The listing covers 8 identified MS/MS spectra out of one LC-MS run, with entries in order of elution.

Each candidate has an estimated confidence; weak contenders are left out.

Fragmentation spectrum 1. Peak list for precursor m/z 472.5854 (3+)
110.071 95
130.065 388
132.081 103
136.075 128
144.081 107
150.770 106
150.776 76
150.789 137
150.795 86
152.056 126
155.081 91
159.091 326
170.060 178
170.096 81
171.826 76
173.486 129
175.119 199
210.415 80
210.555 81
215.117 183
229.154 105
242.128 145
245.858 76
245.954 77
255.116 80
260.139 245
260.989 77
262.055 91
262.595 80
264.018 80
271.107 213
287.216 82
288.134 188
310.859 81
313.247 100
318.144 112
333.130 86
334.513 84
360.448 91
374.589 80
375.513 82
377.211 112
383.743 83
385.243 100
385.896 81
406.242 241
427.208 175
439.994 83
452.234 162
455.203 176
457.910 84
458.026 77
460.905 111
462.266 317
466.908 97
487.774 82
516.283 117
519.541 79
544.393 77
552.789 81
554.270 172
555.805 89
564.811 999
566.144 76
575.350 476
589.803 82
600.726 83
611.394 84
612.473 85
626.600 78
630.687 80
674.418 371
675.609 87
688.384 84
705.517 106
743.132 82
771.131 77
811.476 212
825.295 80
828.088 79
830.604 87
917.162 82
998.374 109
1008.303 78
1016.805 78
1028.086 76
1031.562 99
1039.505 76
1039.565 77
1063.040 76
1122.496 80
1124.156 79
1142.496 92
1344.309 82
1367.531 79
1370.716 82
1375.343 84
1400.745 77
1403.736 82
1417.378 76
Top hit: WTPGYHVLSLSR
Est. probability: 99%
Competing matches: n/a
Chemical formula: C66H98N18O17
Calculated monoisotopic mass: 1414.7357 Da
Mass error: -1.0 ppm
Cleavages seen: 8 of 11
Species: Chlamydomonas reinhardtii
Stretches of unproven order: W1-T2, S9-S11
Interpreted peaks:
ion	m/z
y10^2+	564.811
y5	575.350
y6	674.418
Imm-W	159.091
y4	462.266
a2	260.139
y7^2+	406.242
y7	811.476
y1	175.119
b2	288.134
internal-PGYH	455.203
internal-PGYHV	554.270
Imm-Y	136.075
y9^2+	516.283
internal-PGY	318.144
y9	1031.562
p-NH3^3+	466.908
Imm-H	110.071
y10-H2O^2+	555.805
y8^2+	487.774

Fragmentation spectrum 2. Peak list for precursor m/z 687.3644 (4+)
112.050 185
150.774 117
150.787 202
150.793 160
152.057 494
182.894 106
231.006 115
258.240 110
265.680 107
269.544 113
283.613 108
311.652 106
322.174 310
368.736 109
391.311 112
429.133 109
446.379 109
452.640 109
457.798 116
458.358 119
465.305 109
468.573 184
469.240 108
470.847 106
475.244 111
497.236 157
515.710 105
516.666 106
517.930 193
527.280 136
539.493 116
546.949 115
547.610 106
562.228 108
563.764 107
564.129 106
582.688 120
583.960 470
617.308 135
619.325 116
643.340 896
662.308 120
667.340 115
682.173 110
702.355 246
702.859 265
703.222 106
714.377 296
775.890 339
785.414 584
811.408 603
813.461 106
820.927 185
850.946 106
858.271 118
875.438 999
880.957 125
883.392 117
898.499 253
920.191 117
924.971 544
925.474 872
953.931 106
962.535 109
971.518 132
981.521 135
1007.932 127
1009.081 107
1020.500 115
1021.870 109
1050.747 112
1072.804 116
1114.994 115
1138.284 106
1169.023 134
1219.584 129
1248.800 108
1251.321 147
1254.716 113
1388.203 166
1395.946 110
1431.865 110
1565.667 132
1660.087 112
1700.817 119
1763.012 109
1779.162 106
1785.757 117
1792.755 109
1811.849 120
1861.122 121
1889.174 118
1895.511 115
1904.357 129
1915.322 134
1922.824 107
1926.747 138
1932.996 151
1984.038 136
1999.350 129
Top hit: KAEYHLQPEHVAFAQVLAAPQAEAK
Est. probability: 90%
Competing matches: n/a
Chemical formula: C125H192N34O36
Calculated monoisotopic mass: 2745.4238 Da
Mass error: +1.7 ppm
Cleavages seen: 9 of 24
Species: Chlamydomonas reinhardtii
Stretches of unproven order: K1-H10, V11-A12, P20-K25
Interpreted peaks:
ion	m/z
b15^2+	875.438
y6	643.340
b16^2+ 13C	925.474
b14^2+	811.408
y8	785.414
b16^2+	924.971
b15^3+	583.960
b13^2+	775.890
y6^2+	322.174
y7	714.377
b12^2+ 13C	702.859
y9	898.499
b12^2+	702.355
b12^3+	468.573
internal-PQAEA	497.236
b10^2+	617.308
b17^2+	981.521
b8-H2O^2+	475.244

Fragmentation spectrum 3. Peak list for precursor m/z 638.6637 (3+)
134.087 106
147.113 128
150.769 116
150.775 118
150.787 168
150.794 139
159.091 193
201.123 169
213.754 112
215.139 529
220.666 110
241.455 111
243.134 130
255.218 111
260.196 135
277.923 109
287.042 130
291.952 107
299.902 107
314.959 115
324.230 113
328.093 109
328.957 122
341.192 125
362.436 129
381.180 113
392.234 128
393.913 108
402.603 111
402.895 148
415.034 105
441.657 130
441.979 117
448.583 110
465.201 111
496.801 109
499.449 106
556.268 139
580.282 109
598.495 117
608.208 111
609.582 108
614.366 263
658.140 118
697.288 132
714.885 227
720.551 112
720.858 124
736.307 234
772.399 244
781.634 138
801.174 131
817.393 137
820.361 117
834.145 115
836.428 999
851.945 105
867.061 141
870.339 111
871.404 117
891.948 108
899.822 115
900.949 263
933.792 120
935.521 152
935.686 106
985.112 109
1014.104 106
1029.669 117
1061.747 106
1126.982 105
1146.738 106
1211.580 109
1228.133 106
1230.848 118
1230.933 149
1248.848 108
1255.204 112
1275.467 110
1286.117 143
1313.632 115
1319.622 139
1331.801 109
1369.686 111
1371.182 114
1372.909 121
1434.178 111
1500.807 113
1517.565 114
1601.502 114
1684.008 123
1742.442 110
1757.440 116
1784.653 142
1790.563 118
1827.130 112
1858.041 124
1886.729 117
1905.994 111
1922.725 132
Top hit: IEGADGSWQDKIPAWIK
Est. probability: 90%
Competing matches: n/a
Chemical formula: C88H132N22O26
Calculated monoisotopic mass: 1912.9683 Da
Mass error: +0.5 ppm
Cleavages seen: 7 of 16
Species: Chlamydomonas reinhardtii
Stretches of unproven order: G3-A4, G6-I12, P13-W15
Interpreted peaks:
ion	m/z
y15^2+	836.428
a2	215.139
y16^2+	900.949
y5	614.366
y13^2+	772.399
y12^2+	714.885
Imm-W	159.091
y2	260.196
b2	243.134
y1	147.113
y16-H2O^2+	891.948

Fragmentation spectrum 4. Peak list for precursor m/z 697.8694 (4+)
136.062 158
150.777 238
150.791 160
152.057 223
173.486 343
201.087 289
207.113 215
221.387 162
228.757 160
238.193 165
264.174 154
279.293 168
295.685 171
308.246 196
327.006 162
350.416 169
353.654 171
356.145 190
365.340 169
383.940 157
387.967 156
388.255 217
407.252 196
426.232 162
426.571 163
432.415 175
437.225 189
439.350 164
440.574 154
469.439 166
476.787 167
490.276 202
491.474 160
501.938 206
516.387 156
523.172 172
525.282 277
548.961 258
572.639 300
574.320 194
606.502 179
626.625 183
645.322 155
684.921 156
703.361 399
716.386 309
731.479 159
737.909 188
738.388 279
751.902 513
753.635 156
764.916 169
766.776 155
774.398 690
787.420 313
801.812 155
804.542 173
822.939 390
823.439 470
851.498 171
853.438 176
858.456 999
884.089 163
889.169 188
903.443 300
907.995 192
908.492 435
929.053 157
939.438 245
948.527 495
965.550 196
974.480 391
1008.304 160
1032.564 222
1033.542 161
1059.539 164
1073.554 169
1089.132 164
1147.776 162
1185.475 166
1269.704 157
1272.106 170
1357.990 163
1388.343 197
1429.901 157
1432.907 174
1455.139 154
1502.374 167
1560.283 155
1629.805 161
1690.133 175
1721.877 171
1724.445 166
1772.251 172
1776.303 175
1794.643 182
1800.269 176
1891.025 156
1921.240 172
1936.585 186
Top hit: RLNPEAGPLKPEEAAAAVAEAEADVAAK
Est. probability: 90%
Competing matches: n/a
Chemical formula: C120H198N34O42
Calculated monoisotopic mass: 2787.4403 Da
Mass error: +2.9 ppm
Cleavages seen: 13 of 27
Species: Chlamydomonas reinhardtii
Stretches of unproven order: R1-G7, P8-L9, K10-E13, A23-D24, V25-K28
Interpreted peaks:
ion	m/z
b17^2+	858.456
y8	774.398
b14^2+	751.902
b9	948.527
b16^2+ 13C	823.439
y7	703.361
y10	974.480
b16^2+	822.939
b15^2+	787.420
b13^2+	716.386
b17^3+	572.639
y9	903.443
b7	738.388
b15^3+	525.282
b16^3+	548.961
y4	388.255
y6	574.320
b18^2+	907.995
internal-PEE	356.145
y11	1073.554

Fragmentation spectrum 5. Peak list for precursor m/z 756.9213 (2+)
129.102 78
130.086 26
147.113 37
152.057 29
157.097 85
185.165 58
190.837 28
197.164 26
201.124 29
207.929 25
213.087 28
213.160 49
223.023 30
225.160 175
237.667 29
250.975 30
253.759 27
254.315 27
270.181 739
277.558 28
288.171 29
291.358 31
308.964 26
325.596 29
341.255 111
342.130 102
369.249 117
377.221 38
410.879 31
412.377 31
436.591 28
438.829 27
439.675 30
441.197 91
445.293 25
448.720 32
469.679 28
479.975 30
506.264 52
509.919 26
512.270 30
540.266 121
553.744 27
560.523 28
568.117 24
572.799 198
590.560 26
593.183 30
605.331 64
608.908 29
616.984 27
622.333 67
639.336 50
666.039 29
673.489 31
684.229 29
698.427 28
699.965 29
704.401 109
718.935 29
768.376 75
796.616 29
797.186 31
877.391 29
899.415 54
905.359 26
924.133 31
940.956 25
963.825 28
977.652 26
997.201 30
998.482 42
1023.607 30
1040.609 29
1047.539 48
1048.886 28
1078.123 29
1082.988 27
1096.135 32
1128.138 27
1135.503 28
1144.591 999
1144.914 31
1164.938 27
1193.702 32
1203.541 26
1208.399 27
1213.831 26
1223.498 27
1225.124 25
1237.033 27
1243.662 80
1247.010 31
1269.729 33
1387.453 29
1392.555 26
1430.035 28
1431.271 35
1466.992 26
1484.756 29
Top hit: GVLVPDEVVVEMVK
Est. probability: 99%
Competing matches: n/a
Chemical formula: C68H117N15O21S
Calculated monoisotopic mass: 1511.8269 Da
Mass error: +0.7 ppm
Cleavages seen: 9 of 13
Species: Chlamydomonas reinhardtii
Stretches of unproven order: G1-V2, D6-V8, M12-V13
Interpreted peaks:
ion	m/z
y10	1144.591
b3	270.181
y10^2+	572.799
internal-PDEVV	540.266
b4	369.249
a4	341.255
y6	704.401
internal-PDE	342.130
internal-VPDE	441.197
b2	157.097
y11	1243.662
a2	129.102
y11^2+	622.333
y5	605.331
internal-VL-CO	185.165
y4	506.264
internal-PDEVVV	639.336
internal-VL	213.160
y9	1047.539
y3	377.221
y1	147.113
internal-PD	213.087
y1-NH3	130.086

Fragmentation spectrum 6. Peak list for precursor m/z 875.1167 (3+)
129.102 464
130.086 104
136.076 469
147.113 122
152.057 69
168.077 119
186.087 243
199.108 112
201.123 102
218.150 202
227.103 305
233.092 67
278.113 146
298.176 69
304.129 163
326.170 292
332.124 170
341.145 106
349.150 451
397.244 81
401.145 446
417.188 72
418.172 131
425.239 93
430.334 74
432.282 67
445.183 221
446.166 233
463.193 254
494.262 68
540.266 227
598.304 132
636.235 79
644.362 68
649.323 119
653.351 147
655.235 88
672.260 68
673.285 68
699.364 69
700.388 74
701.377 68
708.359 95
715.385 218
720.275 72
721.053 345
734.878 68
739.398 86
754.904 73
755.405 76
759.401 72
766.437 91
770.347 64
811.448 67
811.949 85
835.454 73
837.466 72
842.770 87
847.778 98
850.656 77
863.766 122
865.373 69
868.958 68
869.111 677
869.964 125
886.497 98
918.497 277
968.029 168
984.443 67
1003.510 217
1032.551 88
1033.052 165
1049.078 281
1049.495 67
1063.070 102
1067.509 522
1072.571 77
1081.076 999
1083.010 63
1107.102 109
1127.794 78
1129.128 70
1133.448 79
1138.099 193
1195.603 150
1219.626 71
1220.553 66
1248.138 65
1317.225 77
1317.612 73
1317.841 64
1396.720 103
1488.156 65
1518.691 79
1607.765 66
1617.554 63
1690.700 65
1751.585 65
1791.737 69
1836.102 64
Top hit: QGYNPEVVDLISLKPFDM[+15.9949]ETIAK
Est. probability: 99%
Competing matches: n/a
Chemical formula: C118H187N27O38S
Calculated monoisotopic mass: 2622.3251 Da
Mass error: +1.2 ppm
Cleavages seen: 16 of 22
Species: Chlamydomonas reinhardtii
Stretches of unproven order: I11-L13, P15-D17, M18-E19, T20-I21
Interpreted peaks:
ion	m/z
y19^2+	1081.076
p-H2O^3+	869.111
y9	1067.509
Imm-Y	136.076
y1-H2O	129.102
b3	349.150
internal-PE	227.103
internal-PEV	326.170
y19-CH4SO^2+	1049.078
y16^2+	918.497
b4	463.193
b2	186.087
b4-NH3	446.166
internal-PEVVD	540.266
b4-H2O	445.183
y9-CH4SO	1003.510
y2	218.150
y20^2+	1138.099
b3-NH3	332.124
y17^2+	968.029
y18^2+ 13C	1033.052
y10	1195.603
internal-PEVVDL	653.351
internal-YN	278.113
y10^2+	598.304
y1	147.113
b2-H2O	168.077
internal-PE-CO	199.108
internal-NPE	341.145
y1-NH3	130.086
y2-NH3	201.123
y16-CH4SO^2+	886.497
y6	708.359
internal-PEVV	425.239
y18^2+	1032.551
y14^2+ 13C	811.949
internal-PFDM[+15.9949]E	636.235
y19-NH3^2+	1072.571
y13^2+ 13C	755.405
y13^2+	754.904
y21^2+	1219.626
y6-CH4SO	644.362
b6-NH3	672.260
y15^2+	868.958
b9-H2O	984.443
y4	432.282
y14^2+	811.448
y9-H2O	1049.495
y22^2+	1248.138
b7-H2O	770.347

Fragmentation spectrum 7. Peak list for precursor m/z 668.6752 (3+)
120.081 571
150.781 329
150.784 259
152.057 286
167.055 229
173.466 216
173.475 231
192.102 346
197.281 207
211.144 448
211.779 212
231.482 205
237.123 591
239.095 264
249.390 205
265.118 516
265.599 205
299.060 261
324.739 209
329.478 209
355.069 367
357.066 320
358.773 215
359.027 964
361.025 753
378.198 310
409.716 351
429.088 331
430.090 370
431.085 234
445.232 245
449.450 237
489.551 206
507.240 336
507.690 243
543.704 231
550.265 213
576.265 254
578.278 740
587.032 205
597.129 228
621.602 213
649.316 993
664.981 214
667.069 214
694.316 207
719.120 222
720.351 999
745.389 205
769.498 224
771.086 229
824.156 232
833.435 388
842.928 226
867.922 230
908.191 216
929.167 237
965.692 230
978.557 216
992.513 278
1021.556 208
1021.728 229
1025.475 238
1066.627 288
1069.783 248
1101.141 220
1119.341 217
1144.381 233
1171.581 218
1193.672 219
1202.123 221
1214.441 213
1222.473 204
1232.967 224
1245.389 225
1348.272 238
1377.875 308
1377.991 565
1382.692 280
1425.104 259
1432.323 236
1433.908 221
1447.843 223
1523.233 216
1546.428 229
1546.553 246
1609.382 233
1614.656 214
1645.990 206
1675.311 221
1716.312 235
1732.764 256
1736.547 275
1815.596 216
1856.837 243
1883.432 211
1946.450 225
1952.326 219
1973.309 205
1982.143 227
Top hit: YTPLFPFFSALAAAEGSSK
Est. probability: 90%
Competing matches: n/a
Chemical formula: C96H138N20O27
Calculated monoisotopic mass: 2003.0040 Da
Mass error: -0.1 ppm
Cleavages seen: 8 of 18
Species: Chlamydomonas reinhardtii
Stretches of unproven order: Y1-T2, P3-F5, P6-A10, G16-K19
Interpreted peaks:
ion	m/z
y8	720.351
y7	649.316
y6	578.278
a2	237.123
Imm-F	120.081
b2	265.118
y9	833.435
y5	507.240
y4	378.198
y14	1382.692
b10	1171.581
internal-PFFSA	550.265

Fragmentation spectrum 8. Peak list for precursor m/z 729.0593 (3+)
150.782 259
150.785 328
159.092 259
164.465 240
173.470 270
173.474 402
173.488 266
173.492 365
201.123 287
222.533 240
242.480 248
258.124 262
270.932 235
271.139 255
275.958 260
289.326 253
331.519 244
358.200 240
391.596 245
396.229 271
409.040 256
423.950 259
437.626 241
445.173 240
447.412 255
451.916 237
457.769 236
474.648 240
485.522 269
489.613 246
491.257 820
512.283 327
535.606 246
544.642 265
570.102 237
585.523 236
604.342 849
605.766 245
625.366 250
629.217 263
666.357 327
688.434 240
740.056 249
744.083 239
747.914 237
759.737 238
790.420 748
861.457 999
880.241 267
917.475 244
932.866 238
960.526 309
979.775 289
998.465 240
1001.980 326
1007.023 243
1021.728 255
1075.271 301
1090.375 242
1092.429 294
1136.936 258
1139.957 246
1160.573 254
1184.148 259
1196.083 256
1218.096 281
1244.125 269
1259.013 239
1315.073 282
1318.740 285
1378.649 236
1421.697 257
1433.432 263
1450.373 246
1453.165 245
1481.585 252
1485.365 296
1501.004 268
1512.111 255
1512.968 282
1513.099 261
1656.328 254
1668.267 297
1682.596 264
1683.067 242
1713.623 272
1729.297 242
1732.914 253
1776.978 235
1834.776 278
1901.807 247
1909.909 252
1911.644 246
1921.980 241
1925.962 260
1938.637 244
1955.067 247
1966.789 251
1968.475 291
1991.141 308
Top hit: AAGAGALLATALDEVAWLTNTR
Est. probability: 90%
Competing matches: n/a
Chemical formula: C96H157N27O31
Calculated monoisotopic mass: 2184.1539 Da
Mass error: +1.0 ppm
Cleavages seen: 8 of 21
Species: Chlamydomonas reinhardtii
Stretches of unproven order: A1-A4, G5-L7, A9-E14, T19-R22
Interpreted peaks:
ion	m/z
y7	861.457
y5	604.342
y4	491.257
y6	790.420
b7	512.283
y8	960.526
Imm-W	159.092
b4	271.139
b8	625.366

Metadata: Sampled organism(s): Chlamydomonas reinhardtii. The sample: material: soluble secretome of mating gametes; extract: SDS-PAGE gel slice, tryptic digest. Digestion enzyme: trypsin. Note that the instrument was Orbitrap Fusion.